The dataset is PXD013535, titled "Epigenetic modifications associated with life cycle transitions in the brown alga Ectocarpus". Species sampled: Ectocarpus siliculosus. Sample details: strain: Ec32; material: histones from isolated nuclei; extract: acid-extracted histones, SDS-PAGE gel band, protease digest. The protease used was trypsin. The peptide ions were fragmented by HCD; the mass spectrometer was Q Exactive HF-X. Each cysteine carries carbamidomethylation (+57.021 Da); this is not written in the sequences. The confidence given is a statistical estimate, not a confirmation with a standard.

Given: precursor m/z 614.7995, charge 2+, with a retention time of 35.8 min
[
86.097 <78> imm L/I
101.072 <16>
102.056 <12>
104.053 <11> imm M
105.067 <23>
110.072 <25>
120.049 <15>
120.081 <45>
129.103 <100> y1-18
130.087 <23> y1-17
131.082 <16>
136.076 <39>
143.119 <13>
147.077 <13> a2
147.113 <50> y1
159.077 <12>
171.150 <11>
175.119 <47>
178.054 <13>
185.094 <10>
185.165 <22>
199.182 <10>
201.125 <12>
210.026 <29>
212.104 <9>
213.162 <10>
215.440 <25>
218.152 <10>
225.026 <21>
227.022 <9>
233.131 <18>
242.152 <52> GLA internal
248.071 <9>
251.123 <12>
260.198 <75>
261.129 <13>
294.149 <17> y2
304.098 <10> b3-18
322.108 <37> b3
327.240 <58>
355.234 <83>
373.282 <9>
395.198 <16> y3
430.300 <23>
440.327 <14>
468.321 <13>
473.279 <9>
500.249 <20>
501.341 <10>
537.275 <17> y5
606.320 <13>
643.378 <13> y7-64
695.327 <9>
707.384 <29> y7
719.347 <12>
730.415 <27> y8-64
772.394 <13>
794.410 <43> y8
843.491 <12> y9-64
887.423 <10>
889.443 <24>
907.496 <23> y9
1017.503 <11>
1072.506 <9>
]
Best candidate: SSM(+15.99)LSGLAATM(+15.99)K - high, 99%
Modifications: oxidation on M3 and oxidation on M11
Chemical formula: C49H89N13O19S2
Theoretical neutral mass: 1227.5839 Da
Species: Ectocarpus siliculosus